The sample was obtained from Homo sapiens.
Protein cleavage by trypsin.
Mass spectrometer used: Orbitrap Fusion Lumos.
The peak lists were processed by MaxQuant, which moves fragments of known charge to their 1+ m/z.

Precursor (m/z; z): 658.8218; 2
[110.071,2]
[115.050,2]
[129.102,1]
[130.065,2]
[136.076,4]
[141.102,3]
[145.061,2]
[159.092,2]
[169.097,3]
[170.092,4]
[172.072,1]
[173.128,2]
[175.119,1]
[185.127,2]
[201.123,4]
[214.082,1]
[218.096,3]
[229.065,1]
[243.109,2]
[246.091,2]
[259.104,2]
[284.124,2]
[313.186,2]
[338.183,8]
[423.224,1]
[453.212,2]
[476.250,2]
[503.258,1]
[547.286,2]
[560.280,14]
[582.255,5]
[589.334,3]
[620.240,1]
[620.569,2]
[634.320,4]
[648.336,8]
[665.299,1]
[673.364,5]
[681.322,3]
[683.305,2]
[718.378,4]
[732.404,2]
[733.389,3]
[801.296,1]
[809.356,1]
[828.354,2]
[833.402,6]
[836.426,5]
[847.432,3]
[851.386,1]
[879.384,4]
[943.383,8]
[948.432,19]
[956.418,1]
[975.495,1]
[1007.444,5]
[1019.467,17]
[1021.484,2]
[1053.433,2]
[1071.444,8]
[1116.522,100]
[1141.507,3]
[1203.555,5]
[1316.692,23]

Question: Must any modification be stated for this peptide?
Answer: Reportable modification: yes; a heavy SILAC label on R11.

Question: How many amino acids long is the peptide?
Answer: Its length is 11 residues.

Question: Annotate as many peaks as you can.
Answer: 185.127 = y1+; 313.186 = y2+; 476.250 = y3+; 589.334 = y4+; 718.378 = y5+; 833.402 = y6+; 948.432 = y7+; 1019.467 = y8+; 1116.522 = y9+; 1203.555 = y10+; 201.123 = b2+; 173.128 = a2+; 141.102 = int. PA-CO; 169.097 = int. PA; 284.124 = int. PAD; 136.076 = imm. Y

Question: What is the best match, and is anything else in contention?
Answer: LSPADDELYQR(+10.01) (confident)

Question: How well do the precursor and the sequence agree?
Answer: Calculated m/z 658.8215 implies an error of +0.5 ppm.

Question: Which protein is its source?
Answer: NADH dehydrogenase [ubiquinone] 1 alpha subcomplex assembly factor 3 (NDUFAF3, Q9BU61), residues 34 to 44.

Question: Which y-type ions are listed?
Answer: y1, y2, y3, y4, y5, y6, y7, y8, y9 and y10.

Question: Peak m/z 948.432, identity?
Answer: m/z 948.432 = y7+; the last 7 residues (DDELYQR), charge 1+.